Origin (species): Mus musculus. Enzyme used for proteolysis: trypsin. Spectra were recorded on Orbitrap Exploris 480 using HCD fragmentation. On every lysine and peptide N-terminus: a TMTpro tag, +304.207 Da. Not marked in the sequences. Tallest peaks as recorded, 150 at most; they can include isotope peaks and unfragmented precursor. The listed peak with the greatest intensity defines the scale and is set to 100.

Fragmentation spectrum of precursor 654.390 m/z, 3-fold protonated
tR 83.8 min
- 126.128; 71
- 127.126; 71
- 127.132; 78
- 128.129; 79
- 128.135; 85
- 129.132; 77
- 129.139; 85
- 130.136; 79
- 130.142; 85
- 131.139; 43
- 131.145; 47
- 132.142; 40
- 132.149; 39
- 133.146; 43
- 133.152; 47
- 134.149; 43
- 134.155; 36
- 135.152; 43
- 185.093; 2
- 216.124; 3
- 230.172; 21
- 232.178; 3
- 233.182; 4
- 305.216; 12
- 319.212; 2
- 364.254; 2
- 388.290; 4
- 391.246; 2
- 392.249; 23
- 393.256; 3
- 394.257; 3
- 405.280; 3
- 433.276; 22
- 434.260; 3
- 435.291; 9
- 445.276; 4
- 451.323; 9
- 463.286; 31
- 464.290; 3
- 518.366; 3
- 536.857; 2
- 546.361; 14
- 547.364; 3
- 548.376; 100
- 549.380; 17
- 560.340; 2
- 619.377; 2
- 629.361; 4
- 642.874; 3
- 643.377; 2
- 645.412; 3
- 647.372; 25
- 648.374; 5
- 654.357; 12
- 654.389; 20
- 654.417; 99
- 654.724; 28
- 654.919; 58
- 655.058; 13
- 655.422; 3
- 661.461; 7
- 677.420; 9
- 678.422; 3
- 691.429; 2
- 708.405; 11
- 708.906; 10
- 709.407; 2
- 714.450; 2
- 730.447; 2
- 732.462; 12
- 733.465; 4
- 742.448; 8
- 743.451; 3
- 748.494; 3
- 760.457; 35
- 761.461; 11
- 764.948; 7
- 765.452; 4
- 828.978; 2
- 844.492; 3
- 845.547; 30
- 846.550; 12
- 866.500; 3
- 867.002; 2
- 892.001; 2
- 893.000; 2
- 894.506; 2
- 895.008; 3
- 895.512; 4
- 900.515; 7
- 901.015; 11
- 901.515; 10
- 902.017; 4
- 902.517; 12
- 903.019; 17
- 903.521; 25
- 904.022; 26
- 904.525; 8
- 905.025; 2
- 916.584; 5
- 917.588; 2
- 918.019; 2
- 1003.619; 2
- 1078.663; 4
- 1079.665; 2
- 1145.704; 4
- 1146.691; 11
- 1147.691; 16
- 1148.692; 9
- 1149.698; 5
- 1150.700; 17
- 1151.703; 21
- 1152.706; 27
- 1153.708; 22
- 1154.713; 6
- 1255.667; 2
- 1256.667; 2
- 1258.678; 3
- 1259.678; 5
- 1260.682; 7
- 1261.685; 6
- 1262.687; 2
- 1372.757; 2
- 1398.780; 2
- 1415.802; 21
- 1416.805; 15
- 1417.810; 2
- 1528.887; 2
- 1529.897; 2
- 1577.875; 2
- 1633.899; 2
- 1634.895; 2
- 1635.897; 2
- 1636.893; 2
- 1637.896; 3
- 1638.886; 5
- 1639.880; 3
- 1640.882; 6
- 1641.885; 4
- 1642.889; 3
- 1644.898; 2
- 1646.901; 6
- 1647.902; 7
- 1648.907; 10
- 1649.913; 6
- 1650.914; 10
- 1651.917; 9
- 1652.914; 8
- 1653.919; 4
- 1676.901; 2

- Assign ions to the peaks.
  451.32 y1; 677.42 y3; 1415.80 y11; 708.41 y11(2+); 1528.89 y12; 764.95 y12(2+); 433.28 b1; 546.36 b2; 730.45 b4; 844.49 b6; 642.87 b10(2+); 1398.78 y11-NH3; 405.28 a1; 518.37 a2; 654.39 precursor(3+); 305.22 intact tag; 126.13 reporter; 127.13 reporter; 127.13 reporter; 128.13 reporter; 128.14 reporter; 129.13 reporter; 129.14 reporter; 130.14 reporter; 130.14 reporter; 131.14 reporter; 131.15 reporter; 132.14 reporter; 132.15 reporter; 133.15 reporter; 133.15 reporter; 134.15 reporter; 134.16 reporter; 135.15 reporter; 547.36 b2+i; 643.38 b10(2+)+i; 654.72 precursor(3+)+i; 655.06 precursor(3+)+2i; 678.42 y3+i; 708.91 y11(2+)+i; 709.41 y11(2+)+2i; 765.45 y12(2+)+i; 1416.81 y11+i; 1417.81 y11+2i; 1529.90 y12+i

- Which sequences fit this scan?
  QLPSGGLNGRPEK
P(correct): 0.98
Other candidates: none